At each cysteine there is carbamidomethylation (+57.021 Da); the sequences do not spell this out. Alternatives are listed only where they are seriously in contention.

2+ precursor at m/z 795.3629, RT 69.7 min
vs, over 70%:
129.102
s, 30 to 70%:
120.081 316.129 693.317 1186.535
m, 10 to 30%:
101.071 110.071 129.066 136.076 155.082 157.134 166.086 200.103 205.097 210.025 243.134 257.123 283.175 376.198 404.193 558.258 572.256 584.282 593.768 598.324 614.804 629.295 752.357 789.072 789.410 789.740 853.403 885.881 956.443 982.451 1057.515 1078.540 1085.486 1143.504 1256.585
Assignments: 101.071 a2 | 110.071 immonium H | 120.081 immonium F | 129.066 b2 | 200.103 b3 | 205.097 y1 | 243.134 internal-LE | 257.123 b4 | 316.129 y2-H2O | 376.198 a5 | 404.193 b5 | 572.256 b11 2+ | 584.282 y4 | 593.768 y9 2+ | 693.317 b13 2+ | 956.443 y7 | 1085.486 y8 | 1143.504 b11 | 1186.535 y9 | 1256.585 b12
Best hit: AGAGFTEEKDHLEW 99%
Molecular formula: C71H100N18O24
Theoretical neutral mass: 1588.7158 Da
Mass error: -2.9 ppm
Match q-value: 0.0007
Species: Homo sapiens
Order not fixed by the main ion series: A1-G2, E8-D10

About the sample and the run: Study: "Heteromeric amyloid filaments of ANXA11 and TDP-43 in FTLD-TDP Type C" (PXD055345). Biological source: Homo sapiens. Experimental condition: material: prefrontal cortex, sarkosyl-insoluble filament extract; clinical group: FTLD-TDP type C; extract: sarkosyl-insoluble, chymotrypsin digest; fraction: 1. Cleaved with chymotrypsin. Acquisition: HCD on Q Exactive Plus.